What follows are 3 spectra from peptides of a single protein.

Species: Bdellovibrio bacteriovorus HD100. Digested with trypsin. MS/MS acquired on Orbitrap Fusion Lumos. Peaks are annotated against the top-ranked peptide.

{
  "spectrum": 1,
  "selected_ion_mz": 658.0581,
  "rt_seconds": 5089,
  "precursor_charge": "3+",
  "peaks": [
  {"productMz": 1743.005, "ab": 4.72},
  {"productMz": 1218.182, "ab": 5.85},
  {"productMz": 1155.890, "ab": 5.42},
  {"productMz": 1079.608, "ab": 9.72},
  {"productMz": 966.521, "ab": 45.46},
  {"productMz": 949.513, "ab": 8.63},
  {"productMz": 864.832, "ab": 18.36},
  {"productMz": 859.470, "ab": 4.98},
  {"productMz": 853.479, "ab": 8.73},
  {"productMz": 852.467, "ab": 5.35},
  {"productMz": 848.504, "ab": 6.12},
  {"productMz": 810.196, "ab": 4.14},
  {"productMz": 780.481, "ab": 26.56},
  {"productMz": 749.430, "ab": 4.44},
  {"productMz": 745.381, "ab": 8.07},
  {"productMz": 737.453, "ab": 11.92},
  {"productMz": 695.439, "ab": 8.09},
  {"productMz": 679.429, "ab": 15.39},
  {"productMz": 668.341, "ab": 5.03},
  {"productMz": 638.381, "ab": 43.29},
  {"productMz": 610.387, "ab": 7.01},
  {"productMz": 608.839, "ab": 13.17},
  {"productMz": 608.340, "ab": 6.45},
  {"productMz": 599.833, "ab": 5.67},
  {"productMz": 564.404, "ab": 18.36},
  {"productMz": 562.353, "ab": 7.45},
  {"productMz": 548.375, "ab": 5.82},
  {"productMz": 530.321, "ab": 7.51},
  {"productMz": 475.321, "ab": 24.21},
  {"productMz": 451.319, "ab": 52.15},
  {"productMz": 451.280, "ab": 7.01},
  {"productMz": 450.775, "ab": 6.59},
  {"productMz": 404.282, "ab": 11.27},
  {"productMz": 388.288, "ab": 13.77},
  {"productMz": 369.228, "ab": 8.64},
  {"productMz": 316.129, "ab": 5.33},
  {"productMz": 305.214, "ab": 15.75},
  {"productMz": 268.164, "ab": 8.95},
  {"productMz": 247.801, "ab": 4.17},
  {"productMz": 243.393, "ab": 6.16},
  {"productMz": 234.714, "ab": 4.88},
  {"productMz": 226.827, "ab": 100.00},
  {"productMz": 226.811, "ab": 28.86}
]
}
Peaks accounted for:
intact tag	305.21
b1	404.28
y1	451.32
b2	475.32
y2	564.40
a3	610.39
b3	638.38
y3	679.43
b4	737.45
y11^2	749.43
y4	780.48
b5	852.47
b7	966.52
b8	1079.61
Possible peptides:
1. [TMTpro]-VAYVDGGILTDLK[TMTpro] (99%)

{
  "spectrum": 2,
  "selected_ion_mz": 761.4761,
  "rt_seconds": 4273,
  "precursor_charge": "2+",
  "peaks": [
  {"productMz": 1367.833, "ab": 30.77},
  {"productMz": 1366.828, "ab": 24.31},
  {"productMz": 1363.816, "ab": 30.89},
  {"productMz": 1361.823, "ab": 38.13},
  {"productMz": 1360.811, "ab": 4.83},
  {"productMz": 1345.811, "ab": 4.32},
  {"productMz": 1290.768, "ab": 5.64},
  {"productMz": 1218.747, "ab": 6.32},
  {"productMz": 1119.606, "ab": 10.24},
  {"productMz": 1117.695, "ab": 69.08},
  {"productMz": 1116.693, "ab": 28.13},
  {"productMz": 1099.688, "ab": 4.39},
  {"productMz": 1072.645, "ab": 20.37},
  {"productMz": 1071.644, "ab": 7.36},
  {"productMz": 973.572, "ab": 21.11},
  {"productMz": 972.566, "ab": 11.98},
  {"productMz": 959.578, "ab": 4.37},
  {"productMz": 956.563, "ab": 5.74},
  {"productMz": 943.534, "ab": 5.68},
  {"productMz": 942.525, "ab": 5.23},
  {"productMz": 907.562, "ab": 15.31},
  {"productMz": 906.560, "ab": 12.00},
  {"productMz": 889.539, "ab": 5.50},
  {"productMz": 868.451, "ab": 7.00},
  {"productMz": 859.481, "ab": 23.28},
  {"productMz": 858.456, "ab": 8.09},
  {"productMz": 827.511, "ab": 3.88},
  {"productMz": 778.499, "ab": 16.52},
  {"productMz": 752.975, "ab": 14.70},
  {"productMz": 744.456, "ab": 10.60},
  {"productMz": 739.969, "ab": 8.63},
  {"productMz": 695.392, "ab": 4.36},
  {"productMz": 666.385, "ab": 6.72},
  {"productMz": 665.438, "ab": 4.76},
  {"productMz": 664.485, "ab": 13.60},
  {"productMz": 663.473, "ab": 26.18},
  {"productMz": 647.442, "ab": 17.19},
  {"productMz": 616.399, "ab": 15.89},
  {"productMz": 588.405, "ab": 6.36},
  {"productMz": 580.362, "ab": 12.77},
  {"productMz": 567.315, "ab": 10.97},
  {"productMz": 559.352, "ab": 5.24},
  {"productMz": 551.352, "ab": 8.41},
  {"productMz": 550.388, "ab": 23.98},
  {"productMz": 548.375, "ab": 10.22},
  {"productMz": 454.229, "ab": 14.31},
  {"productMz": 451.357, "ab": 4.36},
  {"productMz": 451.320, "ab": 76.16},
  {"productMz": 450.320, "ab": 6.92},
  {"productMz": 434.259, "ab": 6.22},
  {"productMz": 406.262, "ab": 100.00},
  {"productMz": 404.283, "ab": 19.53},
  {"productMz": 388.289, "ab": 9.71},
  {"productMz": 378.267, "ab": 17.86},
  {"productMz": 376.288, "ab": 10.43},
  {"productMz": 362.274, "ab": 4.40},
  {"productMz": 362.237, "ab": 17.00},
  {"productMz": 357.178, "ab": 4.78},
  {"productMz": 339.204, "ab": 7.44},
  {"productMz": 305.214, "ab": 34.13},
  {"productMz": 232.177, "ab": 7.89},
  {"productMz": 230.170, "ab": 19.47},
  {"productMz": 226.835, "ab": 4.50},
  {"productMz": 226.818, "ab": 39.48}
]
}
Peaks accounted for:
intact tag	305.21
int(PIQ)	339.20
int(IQD)	357.18
a1	378.27
b1	406.26
y1	451.32
int(PIQD)	454.23
y2	550.39
int(PIQDL)	567.32
a3	588.41
b3	616.40
y3	663.47
int(PIQDLV)	666.39
b4	744.46
y4	778.50
b5	859.48
y5-17	889.54
y5	906.56
b6	972.57
b7	1071.64
y7	1116.69
Possible peptides:
1. [TMTpro]-TPIQDLVK[TMTpro] (99%)

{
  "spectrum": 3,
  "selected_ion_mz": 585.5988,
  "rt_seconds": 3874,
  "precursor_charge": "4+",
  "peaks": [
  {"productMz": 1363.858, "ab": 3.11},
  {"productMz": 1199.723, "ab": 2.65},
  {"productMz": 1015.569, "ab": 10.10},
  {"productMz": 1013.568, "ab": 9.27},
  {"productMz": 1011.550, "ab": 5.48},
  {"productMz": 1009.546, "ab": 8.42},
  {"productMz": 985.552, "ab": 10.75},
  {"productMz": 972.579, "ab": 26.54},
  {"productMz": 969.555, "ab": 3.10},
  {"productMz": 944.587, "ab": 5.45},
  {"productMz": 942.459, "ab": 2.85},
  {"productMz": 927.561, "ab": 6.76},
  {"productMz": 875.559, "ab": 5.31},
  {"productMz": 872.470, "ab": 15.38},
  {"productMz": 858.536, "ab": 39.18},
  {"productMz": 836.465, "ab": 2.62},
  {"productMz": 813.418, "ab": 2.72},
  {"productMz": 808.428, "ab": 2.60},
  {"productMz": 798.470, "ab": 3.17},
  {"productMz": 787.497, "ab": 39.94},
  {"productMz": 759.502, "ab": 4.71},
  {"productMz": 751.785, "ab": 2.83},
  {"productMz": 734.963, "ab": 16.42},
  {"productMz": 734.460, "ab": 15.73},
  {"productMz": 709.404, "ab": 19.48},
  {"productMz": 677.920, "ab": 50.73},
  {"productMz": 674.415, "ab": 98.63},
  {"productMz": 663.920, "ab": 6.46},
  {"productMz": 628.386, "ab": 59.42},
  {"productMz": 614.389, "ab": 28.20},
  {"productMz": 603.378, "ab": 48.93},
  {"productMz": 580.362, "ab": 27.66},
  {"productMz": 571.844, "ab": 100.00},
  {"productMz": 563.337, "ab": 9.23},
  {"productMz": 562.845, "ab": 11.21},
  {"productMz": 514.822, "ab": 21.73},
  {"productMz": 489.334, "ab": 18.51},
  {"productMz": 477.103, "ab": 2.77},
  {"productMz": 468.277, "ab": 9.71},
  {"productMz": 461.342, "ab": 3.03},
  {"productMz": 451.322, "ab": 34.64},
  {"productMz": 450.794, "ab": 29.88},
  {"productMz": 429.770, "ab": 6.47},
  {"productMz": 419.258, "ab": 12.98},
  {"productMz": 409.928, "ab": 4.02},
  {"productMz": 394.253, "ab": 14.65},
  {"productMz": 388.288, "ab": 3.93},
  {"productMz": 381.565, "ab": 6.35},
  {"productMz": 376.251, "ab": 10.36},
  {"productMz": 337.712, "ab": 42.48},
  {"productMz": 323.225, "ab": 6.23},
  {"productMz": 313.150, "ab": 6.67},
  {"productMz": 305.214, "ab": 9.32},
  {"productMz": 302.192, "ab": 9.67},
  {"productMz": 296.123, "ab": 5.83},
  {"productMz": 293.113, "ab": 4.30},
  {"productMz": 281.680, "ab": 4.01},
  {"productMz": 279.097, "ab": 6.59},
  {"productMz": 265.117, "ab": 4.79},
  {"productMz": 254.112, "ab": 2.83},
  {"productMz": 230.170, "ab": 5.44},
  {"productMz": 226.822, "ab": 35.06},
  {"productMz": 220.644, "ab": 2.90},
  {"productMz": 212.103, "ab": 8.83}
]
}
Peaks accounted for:
int(YE-28)	265.12
y2-18^2	281.68
int(YE)	293.11
intact tag	305.21
b2^2	450.79
y1	451.32
b1	468.28
b3^2	514.82
y2-17	563.34
b4^2	571.84
y2	580.36
b5^2	628.39
b6^2	677.92
y3	709.40
b7^2	734.46
b7^2 iso1	734.96
y4	872.47
y5	985.55
Possible peptides:
1. [TMTpro]-YK[TMTpro]QNIVLYEEK[TMTpro] (99%)

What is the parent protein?
Ribonuclease G (cafA, Q6MGS1).

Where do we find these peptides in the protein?
VAYVDGGILTDLK (16-28), TPIQDLVK (106-113), YKQNIVLYEEK (267-277).

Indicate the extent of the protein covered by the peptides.
In residues: 32 of 505, or 6%.